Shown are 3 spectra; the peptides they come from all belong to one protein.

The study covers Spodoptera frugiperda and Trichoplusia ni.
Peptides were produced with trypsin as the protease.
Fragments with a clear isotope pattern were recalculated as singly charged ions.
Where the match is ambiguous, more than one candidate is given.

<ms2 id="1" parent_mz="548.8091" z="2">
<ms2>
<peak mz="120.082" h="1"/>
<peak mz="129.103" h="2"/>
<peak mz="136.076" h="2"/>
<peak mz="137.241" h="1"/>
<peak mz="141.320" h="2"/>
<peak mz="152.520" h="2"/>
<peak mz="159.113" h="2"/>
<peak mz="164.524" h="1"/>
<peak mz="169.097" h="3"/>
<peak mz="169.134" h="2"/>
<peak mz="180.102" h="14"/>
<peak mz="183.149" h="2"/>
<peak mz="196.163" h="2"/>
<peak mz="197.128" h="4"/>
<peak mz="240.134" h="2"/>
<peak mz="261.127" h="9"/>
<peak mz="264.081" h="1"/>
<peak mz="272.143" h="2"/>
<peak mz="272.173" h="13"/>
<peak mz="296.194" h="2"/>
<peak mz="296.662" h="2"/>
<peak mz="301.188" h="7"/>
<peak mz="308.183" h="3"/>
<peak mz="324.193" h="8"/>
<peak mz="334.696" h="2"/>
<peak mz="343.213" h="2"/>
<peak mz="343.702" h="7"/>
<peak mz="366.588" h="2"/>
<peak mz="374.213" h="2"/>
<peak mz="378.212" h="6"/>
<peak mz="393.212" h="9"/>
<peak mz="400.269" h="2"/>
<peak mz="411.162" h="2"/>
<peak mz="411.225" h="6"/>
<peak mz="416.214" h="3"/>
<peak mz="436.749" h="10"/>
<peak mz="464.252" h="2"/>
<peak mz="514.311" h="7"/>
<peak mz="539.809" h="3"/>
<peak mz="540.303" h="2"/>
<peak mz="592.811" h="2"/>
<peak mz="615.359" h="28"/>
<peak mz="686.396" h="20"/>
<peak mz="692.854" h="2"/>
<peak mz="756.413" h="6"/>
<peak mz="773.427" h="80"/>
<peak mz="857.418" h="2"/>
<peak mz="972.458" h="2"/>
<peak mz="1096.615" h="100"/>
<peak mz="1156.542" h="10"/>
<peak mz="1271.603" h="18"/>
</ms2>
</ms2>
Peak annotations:
  272.173 y2 +PR
  400.269 y3 +K
  514.311 y4 +N
  615.359 y5 +T
  308.183 y5(2+)
  686.396 y6 +A
  343.702 y6(2+)
  773.427 y7 +S
  436.749 y8(2+) +V
  324.193 b3 +[Gln->pyro-Glu]-QLV
  411.225 b4 +S
  334.696 y6-H2O(2+)
  378.212 y7-H2O(2+)
  393.212 b4-H2O
  464.252 b5-H2O
  197.128 a2
  296.194 a3
  539.809 parent-H2O(2+)
  1096.615 parent
Best candidate: [Gln->pyro-Glu]-QLVSATNKPR
ID confidence: almost certain
Other contenders: none

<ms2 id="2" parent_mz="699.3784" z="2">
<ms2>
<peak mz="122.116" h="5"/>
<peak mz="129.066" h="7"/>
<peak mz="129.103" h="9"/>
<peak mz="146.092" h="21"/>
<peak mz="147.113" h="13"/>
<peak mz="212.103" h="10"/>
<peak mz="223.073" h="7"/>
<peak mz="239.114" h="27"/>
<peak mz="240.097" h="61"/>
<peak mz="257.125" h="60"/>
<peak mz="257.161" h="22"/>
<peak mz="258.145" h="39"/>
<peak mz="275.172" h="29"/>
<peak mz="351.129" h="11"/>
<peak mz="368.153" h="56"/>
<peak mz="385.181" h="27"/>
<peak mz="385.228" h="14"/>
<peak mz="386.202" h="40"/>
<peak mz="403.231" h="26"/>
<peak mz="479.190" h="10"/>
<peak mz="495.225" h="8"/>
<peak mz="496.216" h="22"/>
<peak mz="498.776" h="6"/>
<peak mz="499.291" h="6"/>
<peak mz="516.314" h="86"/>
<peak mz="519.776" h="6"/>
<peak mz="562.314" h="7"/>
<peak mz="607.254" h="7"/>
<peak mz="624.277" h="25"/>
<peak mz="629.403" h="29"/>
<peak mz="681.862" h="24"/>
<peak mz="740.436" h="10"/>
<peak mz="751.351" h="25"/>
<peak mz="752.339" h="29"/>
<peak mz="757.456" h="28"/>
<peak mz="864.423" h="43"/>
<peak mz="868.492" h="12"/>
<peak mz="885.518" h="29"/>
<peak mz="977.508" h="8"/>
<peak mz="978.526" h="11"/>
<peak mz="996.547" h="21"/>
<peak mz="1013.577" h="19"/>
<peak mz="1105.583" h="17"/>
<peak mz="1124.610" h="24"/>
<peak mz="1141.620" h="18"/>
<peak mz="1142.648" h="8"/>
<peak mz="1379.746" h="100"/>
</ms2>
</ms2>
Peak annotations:
  147.113 y1 +K
  275.172 y2 +Q
  403.231 y3 +Q
  516.314 y4 +L
  629.403 y5 +I
  757.456 y6 +Q
  885.518 y7 +Q
  1013.577 y8 +Q
  1141.620 y9 +Q
  257.125 b2 +QQ
  385.181 b3 +Q
  129.103 y1-H2O
  257.161 y2-H2O
  258.145 y2-NH3
  386.202 y3-NH3
  499.291 y4-NH3
  740.436 y6-NH3
  868.492 y7-NH3
  996.547 y8-NH3
  498.776 y8-NH3(2+)
  1124.610 y9-NH3
  239.114 b2-H2O
  240.097 b2-NH3
  368.153 b3-NH3
  495.225 b4-H2O
  496.216 b4-NH3
  624.277 b5-NH3
  751.351 b6-H2O
  752.339 b6-NH3
  864.423 b7-H2O
  977.508 b8-H2O
  1105.583 b9-H2O
Best candidate: QQQQQQILQQK
ID confidence: almost certain
Other contenders: none

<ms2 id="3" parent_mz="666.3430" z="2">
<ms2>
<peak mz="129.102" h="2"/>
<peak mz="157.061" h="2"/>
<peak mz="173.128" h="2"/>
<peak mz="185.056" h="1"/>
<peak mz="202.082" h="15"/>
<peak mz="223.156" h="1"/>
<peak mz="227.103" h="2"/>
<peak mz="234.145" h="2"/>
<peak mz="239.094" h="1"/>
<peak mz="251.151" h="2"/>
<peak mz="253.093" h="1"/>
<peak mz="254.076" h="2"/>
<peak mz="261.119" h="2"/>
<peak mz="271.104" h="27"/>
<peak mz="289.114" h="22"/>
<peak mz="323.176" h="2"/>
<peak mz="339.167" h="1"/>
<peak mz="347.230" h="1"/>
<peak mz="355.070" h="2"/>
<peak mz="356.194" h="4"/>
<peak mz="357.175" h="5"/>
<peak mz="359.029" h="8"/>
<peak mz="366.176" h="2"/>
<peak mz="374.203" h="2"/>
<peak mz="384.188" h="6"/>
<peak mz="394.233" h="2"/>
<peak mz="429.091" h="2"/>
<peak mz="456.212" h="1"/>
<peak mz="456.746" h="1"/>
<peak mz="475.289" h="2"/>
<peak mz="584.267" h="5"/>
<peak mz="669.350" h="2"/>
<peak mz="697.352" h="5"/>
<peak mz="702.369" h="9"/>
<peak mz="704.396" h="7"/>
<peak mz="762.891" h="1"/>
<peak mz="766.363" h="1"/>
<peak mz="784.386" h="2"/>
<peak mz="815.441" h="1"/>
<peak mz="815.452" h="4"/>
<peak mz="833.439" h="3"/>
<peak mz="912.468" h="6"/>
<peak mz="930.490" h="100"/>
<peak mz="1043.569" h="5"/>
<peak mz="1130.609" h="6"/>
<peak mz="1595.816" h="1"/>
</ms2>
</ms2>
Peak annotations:
  234.145 y2 +SK
  347.230 y3 +L
  475.289 y4 +Q
  704.396 y6 +TQ
  833.439 y7 +E
  930.490 y8 +P
  1043.569 y9 +L
  1130.609 y10 +S
  202.082 b2 +SN
  289.114 b3 +S
  129.102 y1-H2O
  456.746 y8-H2O(2+)
  185.056 b2-NH3
  271.104 b3-H2O
  384.188 b4-H2O
  261.119 a3
  227.103 internal PE
  456.212 internal PETQ
  584.267 internal PETQQ
  697.352 internal PETQQL
Best candidate: SNSLPETQQLSK
ID confidence: almost certain
Other contenders: none

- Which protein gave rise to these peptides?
  Uncharacterized protein LOC113508679 (LOC113508679, A0A7E5X558, Trichoplusia ni).